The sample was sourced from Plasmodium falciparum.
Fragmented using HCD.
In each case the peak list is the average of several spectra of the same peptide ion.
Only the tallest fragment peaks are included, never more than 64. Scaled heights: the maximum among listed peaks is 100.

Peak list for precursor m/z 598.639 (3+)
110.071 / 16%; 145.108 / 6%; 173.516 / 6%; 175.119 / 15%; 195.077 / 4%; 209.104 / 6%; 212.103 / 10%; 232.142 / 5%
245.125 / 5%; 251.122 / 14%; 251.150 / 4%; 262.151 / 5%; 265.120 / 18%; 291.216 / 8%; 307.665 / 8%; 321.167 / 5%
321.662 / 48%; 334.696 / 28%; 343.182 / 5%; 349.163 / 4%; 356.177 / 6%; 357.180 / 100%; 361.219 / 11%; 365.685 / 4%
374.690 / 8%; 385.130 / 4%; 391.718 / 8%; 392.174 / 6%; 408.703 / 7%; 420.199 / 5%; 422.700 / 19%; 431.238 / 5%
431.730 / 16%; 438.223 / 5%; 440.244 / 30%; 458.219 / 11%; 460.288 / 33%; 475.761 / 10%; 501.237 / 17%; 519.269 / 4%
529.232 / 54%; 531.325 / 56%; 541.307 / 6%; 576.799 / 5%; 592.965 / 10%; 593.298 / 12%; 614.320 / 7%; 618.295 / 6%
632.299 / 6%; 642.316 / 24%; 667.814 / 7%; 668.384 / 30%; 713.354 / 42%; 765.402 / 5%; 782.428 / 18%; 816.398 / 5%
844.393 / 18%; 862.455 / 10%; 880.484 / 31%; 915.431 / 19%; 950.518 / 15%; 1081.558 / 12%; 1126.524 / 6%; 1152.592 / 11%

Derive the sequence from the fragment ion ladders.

Precursor neutral mass is 1792.895 Da (m/z 598.639, charge state 3+).

y series | from C-terminus | start H2O + H+ (19.018):
y1 175.119: +156.101 = R
y2 262.151: +87.032 = S
y3 361.219: +99.068 = V
y4 460.288: +99.069 = V
y5 531.325: +71.037 = A
y6 668.384: +137.059 = H
y7 782.428: +114.044 = N
y9 950.518: +168.090 = a gap that may be A + P (this step gives no order)
y10 1081.558: +131.040 = M
y11 1152.592: +71.034 = A
Last y ion to whole peptide (MH+): 641.31 = a stretch of undetermined residues

Reading the b ions from the N-terminus, with a proton (1.007) as the start:
b1 232.142: +231.135 = S with the terminal +144.10
b? 392.174: +160.032 = a gap that may be C + G (this step gives no order)
b? 529.232: +137.058 = H
b? 642.316: +113.084 = L/I
b? 713.354: +71.038 = A
b? 844.393: +131.039 = M
b? 915.431: +71.038 = A
b? 1126.524: +211.093 = a gap that may be N + P (this step gives no order)

The complement of y 782.428 lies 97.05 from b 915.431: P

So far the sequence reads [+144.1021]-S[160.032 Da]HLAMAPNHAVVSR, with masses in place of the unread parts. L = Leu or Ile.

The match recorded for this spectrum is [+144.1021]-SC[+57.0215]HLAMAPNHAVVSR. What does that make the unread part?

C[+57.0215] weighs 160.031, for the gap of 160.032.
Total: 1792.895 Da calculated, 1792.895 Da from the precursor.

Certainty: very high
Identified fragments: 357.180 b5++, 531.325 y5, 529.232 b3, 321.662 b4++, 713.354 b5, 460.288 y4, 668.384 y6, 440.244 y8++, 334.696 y6++, 642.316 b4, 915.431 b7, 422.700 b6++, 844.393 b6, 782.428 y7, 265.120 b3++, 501.237 a3, 110.071 H immonium, 431.730 y8-NH3++, 175.119 y1, 950.518 y9, 593.298 prec-NH3+++ isotope, 1081.558 y10, 458.219 b7++, 361.219 y3, 1152.592 y11, 475.761 y9++, 212.103 PN internal, 862.455 y8-NH3, 592.965 prec-NH3+++, 391.718 y7++, 667.814 b11++, 614.320 a4, 392.174 b2, 209.104 HA internal, 632.299 b10++, 1126.524 b9, 145.108 intact tag, 420.199 APNH internal, 262.151 y2, 816.398 a6, 245.125 y2-NH3, 765.402 y7-NH3, 576.799 y11++, 431.238 y8-H2O++, 232.142 b1, 519.269 PNHAV internal, 349.163 PNH internal, 251.150 HL internal